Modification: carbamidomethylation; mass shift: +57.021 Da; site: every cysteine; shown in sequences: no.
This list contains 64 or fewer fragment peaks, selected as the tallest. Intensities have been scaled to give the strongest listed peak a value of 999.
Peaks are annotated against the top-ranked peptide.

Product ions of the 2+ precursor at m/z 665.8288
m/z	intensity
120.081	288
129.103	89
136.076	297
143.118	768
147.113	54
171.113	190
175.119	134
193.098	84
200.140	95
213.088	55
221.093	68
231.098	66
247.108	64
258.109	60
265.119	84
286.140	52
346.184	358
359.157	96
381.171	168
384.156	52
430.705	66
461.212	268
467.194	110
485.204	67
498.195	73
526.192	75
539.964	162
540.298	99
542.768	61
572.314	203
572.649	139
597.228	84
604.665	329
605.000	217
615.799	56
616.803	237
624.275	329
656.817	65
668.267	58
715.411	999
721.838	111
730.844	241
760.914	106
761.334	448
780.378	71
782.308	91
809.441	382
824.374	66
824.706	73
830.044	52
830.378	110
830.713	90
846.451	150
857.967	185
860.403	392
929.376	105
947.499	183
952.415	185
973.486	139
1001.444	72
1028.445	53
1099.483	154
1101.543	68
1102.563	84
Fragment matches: [(715.411, "y7"), (136.076, "imm Y"), (947.499, "y9"), (846.451, "y8"), (175.119, "y1"), (467.194, "b4-H2O"), (193.098, "a2"), (221.093, "b2"), (485.204, "b4"), (656.817, "precursor-H2O^2+"), (384.156, "b3")]
Candidates, best first:
- GYYTMPGVVSTR (prob. 0.90)
Mods: none
Matched intensity: 21%
Bond coverage: 5 of 11
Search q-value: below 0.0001
Precursor neutral mass: 1329.643 Da
Residues the ladder does not order: G1-Y2, P6-T11

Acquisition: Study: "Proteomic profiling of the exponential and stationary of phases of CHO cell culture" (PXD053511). Derived from Cricetulus griseus. Sample details: strain: CHO-K1GS (non-antibody producing); material: cell pellet; medium: CD FortiCHO with 4 mM L-glutamine; treatment: cycloheximide before harvest; dose: 100 µg/ml for 5 min; time: 96 h (exponential phase). The proteins underwent trypsin digestion. Mass spectrometer Orbitrap Eclipse, fragmentation HCD.